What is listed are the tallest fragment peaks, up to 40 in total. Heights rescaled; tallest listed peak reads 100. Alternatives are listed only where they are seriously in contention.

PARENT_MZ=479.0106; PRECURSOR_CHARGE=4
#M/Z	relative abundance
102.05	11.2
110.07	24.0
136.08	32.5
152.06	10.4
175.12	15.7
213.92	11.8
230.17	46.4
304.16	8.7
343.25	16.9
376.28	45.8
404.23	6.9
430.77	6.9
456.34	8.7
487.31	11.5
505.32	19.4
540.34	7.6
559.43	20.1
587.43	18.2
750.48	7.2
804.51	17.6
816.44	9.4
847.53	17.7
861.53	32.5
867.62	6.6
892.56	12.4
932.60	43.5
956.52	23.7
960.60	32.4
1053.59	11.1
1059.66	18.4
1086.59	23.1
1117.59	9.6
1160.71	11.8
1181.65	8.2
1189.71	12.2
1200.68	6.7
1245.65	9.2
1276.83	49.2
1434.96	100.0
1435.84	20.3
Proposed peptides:
* [+229.1629]-ILNEM[+15.9949]RDQYEK[+229.1629] - 99%
Mods: a TMT 6/10/11-plex tag on the N-terminus, oxidation on M5 and a TMT 6/10/11-plex tag on K11
Elemental formula: C77[13C]8H139N19[15N]2O26S
Theoretical neutral mass: 1912.0130 Da
Share of listed intensity explained: 29%
Cleavages seen: 6 of 10
Observed mass: 1912.013 Da
Matched peaks: 230.17: tag ion, 376.28: y1, 136.08: Imm-Y, 505.32: y2, 343.25: b1, 487.31: y2-H2O, 102.05: Imm-E, 1053.59: b7-CH4SO, 1117.59: b7, 1245.65: b8, 456.34: b2, 1181.65: b8-CH4SO

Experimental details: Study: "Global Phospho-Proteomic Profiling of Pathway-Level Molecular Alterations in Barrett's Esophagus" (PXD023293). The analysed material came from Homo sapiens. Experimental condition: material: esophageal biopsy; multiplexed: Barrett's esophagus, paired adjacent normal and non-Barrett's control biopsies. Cleaved with trypsin. Spectra from Q Exactive HF-X. Where isotope peaks gave a fragment's charge, it was converted to its singly charged m/z.